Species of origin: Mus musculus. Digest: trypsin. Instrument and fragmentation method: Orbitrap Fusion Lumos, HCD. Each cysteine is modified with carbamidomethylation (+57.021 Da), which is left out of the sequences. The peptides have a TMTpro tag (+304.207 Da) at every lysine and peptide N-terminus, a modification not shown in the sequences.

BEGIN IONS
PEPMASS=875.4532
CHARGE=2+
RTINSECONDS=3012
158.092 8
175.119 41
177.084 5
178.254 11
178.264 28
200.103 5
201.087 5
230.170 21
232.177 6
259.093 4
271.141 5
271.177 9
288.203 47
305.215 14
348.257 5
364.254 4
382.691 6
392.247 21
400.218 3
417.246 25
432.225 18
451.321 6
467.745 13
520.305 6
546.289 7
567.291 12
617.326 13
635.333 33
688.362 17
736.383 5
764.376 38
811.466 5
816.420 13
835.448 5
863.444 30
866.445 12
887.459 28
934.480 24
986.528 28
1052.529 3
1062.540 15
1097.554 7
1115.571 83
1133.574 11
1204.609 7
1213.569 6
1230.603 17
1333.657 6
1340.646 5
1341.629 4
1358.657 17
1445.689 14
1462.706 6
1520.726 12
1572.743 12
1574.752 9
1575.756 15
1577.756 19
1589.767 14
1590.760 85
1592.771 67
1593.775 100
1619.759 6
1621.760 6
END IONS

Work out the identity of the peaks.
175.119 (y1) | 288.203 (y2) | 417.246 (y3) | 546.289 (y4) | 617.326 (y5) | 688.362 (y6) | 816.420 (y7) | 887.459 (y8) | 986.528 (y9) | 1115.571 (y10) | 1230.603 (y11) | 1358.657 (y12) | 392.247 (b1) | 520.305 (b2) | 635.333 (b3) | 764.376 (b4) | 863.444 (b5) | 934.480 (b6) | 1062.540 (b7) | 1133.574 (b8) | 1204.609 (b9) | 1333.657 (b10) | 1462.706 (b11) | 158.092 (y1-NH3) | 271.177 (y2-NH3) | 400.218 (y3-NH3) | 1097.554 (y10-H2O) | 1213.569 (y11-NH3) | 1340.646 (y12-H2O) | 1341.629 (y12-NH3) | 364.254 (a1) | 736.383 (a4) | 835.448 (a5) | 866.445 (prec-H2O++) | 200.103 (int AQ) | 201.087 (int AE) | 259.093 (int EE) | 271.141 (int AQA) | 305.215 (cleaved tag)

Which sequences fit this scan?
#1 SQDEVAQAAEELR (prob. 0.99)

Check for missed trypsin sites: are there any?
No missed cleavages.

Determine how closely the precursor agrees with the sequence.
Error in ppm: +3.0 (calculated m/z 875.4505).

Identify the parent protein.
Collagen alpha-6(VI) chain (Col6a6, Q8C6K9), residues 1113 to 1125.

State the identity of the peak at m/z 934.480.
The ion b6 gives the peak at m/z 934.480; it corresponds to the first 6 residues (SQDEVA), charge 1+.